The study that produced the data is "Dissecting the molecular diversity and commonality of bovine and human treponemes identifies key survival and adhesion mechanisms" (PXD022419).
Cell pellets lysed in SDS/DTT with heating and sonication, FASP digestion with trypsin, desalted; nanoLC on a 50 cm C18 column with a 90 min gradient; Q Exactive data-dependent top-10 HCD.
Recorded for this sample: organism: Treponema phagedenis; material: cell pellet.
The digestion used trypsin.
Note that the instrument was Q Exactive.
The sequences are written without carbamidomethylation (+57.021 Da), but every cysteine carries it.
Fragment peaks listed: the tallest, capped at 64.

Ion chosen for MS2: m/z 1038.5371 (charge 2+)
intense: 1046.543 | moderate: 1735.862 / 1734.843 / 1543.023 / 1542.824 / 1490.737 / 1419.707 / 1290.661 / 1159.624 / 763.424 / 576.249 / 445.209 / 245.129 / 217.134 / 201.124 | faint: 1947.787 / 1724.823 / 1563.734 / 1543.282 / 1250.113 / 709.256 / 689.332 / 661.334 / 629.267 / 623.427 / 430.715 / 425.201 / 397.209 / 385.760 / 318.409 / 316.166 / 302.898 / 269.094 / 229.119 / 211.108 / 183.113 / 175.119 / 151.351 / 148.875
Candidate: EVLPFAEMIPADAFLWAR
Assignment confidence: 99%
Elemental formula: C99H146N22O25S
Theoretical neutral mass: 2075.0550 Da
Backbone bonds with an ion: 9 of 17
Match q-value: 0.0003
Observed mass: 2075.060 Da
Interpreted peaks: [(175.119, "y1"), (201.124, "a2"), (211.108, "b2-H2O"), (217.134, "PF-CO internal"), (229.119, "b2"), (245.129, "PF internal"), (316.166, "PFA internal"), (397.209, "IPAD internal"), (445.209, "PFAE internal"), (576.249, "PFAEM internal"), (689.332, "PFAEMI internal"), (763.424, "y6"), (1046.543, "y9"), (1159.624, "y10"), (1290.661, "y11"), (1419.707, "y12"), (1490.737, "y13"), (1734.843, "y15")]